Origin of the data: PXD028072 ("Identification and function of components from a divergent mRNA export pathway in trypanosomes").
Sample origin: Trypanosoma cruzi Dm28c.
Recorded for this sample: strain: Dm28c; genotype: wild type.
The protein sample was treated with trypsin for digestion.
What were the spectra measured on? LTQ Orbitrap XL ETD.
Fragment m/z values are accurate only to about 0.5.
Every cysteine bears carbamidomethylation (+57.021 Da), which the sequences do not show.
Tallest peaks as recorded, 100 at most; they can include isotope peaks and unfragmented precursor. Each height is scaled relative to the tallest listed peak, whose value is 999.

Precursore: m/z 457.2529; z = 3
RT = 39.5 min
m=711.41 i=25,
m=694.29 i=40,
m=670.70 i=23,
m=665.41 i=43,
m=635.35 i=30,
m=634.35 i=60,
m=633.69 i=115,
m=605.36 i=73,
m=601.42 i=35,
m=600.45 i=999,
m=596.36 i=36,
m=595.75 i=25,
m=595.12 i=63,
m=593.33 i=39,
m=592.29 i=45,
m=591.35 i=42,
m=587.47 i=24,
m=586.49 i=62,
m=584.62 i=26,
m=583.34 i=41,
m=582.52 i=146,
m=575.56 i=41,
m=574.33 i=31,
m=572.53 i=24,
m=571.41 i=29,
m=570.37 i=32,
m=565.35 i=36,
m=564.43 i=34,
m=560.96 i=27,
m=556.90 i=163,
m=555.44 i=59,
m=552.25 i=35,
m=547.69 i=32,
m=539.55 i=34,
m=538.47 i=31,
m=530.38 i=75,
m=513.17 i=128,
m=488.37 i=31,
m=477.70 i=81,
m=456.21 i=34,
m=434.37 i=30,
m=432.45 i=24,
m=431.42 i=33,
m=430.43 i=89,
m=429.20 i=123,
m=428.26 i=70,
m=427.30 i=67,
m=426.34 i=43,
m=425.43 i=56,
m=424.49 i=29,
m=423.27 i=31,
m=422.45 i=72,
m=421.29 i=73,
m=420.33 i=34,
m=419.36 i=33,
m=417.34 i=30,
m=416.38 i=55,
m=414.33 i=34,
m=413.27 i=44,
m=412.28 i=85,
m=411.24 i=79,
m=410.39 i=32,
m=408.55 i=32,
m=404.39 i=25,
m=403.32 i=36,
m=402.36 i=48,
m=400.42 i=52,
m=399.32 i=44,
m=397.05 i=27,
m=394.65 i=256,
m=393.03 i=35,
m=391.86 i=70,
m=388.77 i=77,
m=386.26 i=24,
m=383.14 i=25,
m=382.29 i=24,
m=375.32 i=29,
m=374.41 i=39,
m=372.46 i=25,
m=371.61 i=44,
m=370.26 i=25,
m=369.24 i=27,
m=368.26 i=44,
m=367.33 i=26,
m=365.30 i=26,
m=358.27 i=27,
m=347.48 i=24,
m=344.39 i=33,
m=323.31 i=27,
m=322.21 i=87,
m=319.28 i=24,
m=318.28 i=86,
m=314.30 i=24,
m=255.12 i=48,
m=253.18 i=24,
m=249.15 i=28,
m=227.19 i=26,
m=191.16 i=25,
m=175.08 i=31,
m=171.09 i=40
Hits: {"GLSSAVIHGISNSK": "99%"}
Chemical formula: C58H100N18O20
Error: +0.5 ppm
Share of listed intensity explained: 26%
Backbone bonds with an ion: 5 of 13
Taxon: Trypanosoma cruzi
Neutral mass: 1368.737 Da
Order taken from the database: G1-L2, V6-H8, G9-K14
Fragment annotation: 600.45 -> y12²⁺, 556.90 -> y11²⁺, 513.17 -> y10²⁺, 477.70 -> y9²⁺, 605.36 -> y6, 171.09 -> b2